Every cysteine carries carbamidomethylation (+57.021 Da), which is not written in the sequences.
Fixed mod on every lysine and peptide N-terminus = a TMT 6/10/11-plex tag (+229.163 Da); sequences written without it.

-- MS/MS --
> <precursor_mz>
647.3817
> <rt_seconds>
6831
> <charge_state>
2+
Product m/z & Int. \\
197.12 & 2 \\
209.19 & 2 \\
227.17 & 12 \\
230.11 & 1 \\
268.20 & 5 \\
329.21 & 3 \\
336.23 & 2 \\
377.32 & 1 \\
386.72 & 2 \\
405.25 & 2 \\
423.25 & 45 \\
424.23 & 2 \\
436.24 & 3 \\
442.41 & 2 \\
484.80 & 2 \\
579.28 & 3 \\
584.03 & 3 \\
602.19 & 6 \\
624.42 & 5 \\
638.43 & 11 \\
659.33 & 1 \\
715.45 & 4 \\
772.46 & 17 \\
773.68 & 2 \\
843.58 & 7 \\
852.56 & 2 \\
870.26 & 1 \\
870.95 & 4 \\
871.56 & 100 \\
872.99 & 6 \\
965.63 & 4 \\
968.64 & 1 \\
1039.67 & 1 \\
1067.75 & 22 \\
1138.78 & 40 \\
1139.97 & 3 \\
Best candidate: VLCLGVPVAH [99%]
Mods: only the fixed ones
Molecular formula: C56[13C]4H101N14[15N]O14S
Monoisotopic mass: 1292.7478 Da
Bond coverage: 9 of 9
Precursor neutral mass: 1292.749 Da
Order not shown by the fragments: none
Annotation: 227.17: y2, 423.25: y4, 579.28: y6, 965.63: y9, 329.21: b1, 442.41: b2, 602.19: b3, 715.45: b4, 772.46: b5, 871.56: b6, 968.64: b7, 1067.75: b8, 1138.78: b9, 209.19: y2-18, 405.25: y4-18, 843.58: a6, 638.43: p-18^2, 1139.97: b9 M+1

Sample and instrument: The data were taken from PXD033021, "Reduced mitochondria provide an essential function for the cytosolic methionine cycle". Source species: Paratrimastix pyriformis. Recorded for this sample: material: cells; tmt channels: differential centrifugation subcellular fractions (LOPIT). Proteolysis was carried out with trypsin. MS instrument: Orbitrap Fusion | fragmentation: CID. Fragment m/z values are accurate only to about 0.5.